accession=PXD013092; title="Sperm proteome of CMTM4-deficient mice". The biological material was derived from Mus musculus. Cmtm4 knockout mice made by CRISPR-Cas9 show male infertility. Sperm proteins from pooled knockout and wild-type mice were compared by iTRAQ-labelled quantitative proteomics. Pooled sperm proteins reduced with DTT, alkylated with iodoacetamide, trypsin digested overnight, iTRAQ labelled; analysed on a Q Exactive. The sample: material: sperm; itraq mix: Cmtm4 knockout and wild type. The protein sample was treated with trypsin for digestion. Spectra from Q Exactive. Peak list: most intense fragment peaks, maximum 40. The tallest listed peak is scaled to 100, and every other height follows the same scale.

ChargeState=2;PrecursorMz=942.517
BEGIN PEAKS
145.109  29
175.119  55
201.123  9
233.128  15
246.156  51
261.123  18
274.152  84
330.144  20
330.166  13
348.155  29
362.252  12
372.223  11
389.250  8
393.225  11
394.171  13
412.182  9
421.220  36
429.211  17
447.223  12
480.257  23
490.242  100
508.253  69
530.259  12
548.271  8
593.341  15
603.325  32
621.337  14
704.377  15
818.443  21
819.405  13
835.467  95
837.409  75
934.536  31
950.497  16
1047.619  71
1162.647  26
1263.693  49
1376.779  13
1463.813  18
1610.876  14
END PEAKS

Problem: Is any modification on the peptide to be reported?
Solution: Yes, the following: an iTRAQ 4-plex tag on the N-terminus.

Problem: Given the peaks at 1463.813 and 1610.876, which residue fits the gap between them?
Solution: Observed 147.063, residue mass 147.068, matched to phenylalanine (F).

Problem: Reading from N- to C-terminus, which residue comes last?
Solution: R = arginine.

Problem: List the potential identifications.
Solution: (+144.10)-EFSITDLVPYSVTLR (confidence 99%)

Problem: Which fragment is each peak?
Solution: 145.109 = tag ion, 175.119 = y(1), 201.123 = SI internal, 233.128 = PY-CO internal, 246.156 = a(1), 261.123 = PY internal, 274.152 = b(1), 330.144 = PYS-H2O internal, 330.166 = ITD internal, 348.155 = PYS internal, 372.223 = y(3)-NH3, 389.250 = y(3), 393.225 = a(2), 421.220 = b(2), 447.223 = VPYS internal, 480.257 = a(3), 490.242 = b(3)-H2O, 508.253 = b(3), 548.271 = PYSVT internal, 593.341 = a(4), 603.325 = b(4)-H2O, 621.337 = b(4), 704.377 = b(5)-H2O, 818.443 = y(7)-NH3, 819.405 = b(6)-H2O, 835.467 = y(7), 837.409 = b(6), 934.536 = y(8), 950.497 = b(7), 1047.619 = y(9), 1162.647 = y(10), 1263.693 = y(11), 1376.779 = y(12), 1463.813 = y(13), 1610.876 = y(14)

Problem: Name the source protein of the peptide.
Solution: Heat shock 70 kDa protein 4L (Hspa4l, P48722), residues 391 to 405.

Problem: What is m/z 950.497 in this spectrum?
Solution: The signal at m/z 950.497 corresponds to b(7), namely the first 7 residues (EFSITDL), charge 1+.

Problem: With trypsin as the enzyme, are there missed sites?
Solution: No, none.

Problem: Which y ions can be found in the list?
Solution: y1, y3, y7, y8, y9, y10, y11, y12, y13 and y14.